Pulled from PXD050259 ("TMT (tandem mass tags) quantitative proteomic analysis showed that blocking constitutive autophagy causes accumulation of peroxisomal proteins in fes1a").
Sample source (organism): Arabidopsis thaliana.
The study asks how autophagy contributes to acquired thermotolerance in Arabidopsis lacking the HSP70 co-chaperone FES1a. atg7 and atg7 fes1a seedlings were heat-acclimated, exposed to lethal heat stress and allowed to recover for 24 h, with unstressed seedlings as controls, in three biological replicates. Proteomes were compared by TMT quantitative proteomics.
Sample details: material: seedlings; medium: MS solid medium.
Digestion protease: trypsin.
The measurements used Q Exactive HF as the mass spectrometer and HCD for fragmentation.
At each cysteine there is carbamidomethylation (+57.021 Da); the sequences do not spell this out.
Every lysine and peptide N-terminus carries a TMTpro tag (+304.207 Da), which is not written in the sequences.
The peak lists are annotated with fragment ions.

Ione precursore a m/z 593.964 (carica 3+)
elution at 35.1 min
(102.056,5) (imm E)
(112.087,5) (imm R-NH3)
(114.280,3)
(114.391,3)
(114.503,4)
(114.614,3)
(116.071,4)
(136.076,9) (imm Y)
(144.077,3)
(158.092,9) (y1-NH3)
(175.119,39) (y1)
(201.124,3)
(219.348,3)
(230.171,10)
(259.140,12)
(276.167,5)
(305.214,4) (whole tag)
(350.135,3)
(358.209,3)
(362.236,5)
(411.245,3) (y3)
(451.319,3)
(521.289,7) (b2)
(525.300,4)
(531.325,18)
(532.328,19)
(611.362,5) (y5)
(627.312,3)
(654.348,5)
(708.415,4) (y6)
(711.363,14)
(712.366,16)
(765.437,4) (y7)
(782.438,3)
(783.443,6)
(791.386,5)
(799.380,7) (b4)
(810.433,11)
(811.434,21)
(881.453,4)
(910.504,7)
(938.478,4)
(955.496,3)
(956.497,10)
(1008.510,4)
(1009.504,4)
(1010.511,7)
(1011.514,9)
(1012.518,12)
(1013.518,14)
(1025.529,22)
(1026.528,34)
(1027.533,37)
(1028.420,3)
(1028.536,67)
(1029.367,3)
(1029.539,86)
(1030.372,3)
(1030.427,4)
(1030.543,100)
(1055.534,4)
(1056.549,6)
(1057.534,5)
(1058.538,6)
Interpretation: SEYDESGPSIVHR [90%]
Modified residues: only the fixed ones
Elemental formula: C70[13C]7H119N19[15N]2O27
Explained intensity: 13%
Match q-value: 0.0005
Protein match: Actin-7 (ACT7, P53492)
Order not fixed by the main ion series: S1-E2, Y3-D4, E5-S6, S9-I10, V11-H12